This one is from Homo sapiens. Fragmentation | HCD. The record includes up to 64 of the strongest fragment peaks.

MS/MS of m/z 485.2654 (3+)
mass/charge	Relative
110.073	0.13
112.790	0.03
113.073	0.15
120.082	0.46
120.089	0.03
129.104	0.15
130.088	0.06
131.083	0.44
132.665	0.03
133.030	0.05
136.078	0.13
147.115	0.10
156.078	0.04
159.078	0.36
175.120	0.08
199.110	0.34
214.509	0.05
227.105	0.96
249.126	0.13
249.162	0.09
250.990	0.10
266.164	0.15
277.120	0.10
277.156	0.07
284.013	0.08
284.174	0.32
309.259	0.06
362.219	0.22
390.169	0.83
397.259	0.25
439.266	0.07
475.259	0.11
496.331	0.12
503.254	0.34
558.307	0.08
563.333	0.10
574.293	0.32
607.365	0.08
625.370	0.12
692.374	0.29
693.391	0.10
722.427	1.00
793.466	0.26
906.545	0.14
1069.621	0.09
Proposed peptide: GTPEYLAPEVLHK, 0.99
Modifications: none
Formula: C67H104N16O20
Theoretical neutral mass: 1452.7613 Da
Mass error: +9.0 ppm
Explained intensity: 59%
From protein: Serine/threonine-protein kinase Sgk1 (SGK1, O00141)
Residues: 259-271
Organism: Homo sapiens
Fragment assignments: 147.115 is y1; 284.174 is y2; 397.259 is y3; 496.331 is y4; 625.370 is y5; 722.427 is y6; 793.466 is y7; 906.545 is y8; 1069.621 is y9; 159.078 is b2; 129.104 is y1-H2O; 130.088 is y1-NH3; 266.164 is y2-H2O; 607.365 is y5-H2O; 131.083 is a2; 390.169 is PEY internal; 503.254 is PEYL internal; 574.293 is PEYLA internal; 110.073 is imm(H); 136.078 is imm(Y)